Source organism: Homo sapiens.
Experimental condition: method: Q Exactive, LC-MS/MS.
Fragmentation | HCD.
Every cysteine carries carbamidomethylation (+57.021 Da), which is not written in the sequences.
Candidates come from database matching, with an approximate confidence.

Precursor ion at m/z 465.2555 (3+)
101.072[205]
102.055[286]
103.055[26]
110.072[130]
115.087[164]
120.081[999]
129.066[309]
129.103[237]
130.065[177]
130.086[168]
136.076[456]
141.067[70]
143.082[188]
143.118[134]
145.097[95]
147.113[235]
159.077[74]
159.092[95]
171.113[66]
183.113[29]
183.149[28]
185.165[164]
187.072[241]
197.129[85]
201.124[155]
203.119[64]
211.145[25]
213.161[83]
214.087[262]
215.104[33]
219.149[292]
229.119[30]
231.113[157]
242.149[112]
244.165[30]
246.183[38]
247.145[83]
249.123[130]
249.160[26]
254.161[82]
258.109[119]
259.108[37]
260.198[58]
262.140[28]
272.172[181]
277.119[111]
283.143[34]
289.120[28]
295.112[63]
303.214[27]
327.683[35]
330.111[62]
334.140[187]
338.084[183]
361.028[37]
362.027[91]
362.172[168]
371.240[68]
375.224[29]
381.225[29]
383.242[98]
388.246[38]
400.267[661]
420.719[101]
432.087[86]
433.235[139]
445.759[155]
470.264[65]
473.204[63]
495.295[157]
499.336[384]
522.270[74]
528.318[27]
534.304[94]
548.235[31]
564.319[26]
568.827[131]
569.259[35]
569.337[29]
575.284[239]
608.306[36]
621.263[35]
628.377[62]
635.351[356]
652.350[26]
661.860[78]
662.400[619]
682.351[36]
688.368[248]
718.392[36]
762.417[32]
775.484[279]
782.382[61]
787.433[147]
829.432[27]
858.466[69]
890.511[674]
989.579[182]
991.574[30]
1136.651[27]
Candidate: AGEFVDLYVPRK
Chance of being right: 99%
Modifications: none | Molecular formula: C65H100N16O18 | Theoretical neutral mass: 1392.7402 Da | Precursor mass error: +3.2 ppm | Bond coverage: 11 of 11 | Protein match: Small ribosomal subunit protein eS21 (RPS21, P63220) | Residues: 5-16 | Species: Homo sapiens | Observed mass: 1392.745 Da | Order not shown by the fragments: none
What each peak is: a2 = 101.072, immonium E = 102.055, immonium F = 120.081, b2 = 129.066, y1-H2O = 129.103, y1-NH3 = 130.086, immonium Y = 136.076, y1 = 147.113, int(GE-CO) = 159.077, int(GE) = 187.072, int(VP) = 197.129, int(DL-CO) = 201.124, int(VD) = 215.104, int(FV-CO) = 219.149, int(DL) = 229.119, int(FV) = 247.145, int(EF-CO) = 249.123, int(PR) = 254.161, b3 = 258.109, int(EF-H2O) = 259.108, int(EF) = 277.119, y2 = 303.214, int(GEF) = 334.140, int(FVD) = 362.172, y3-NH3 = 383.242, y6++ = 388.246, y3 = 400.267, y7++ = 445.759, y8++ = 495.295, y4 = 499.336, y9++ = 568.827, y11++ = 661.860, y5 = 662.400, y6 = 775.484, y7 = 890.511, y8 = 989.579, y9 = 1136.651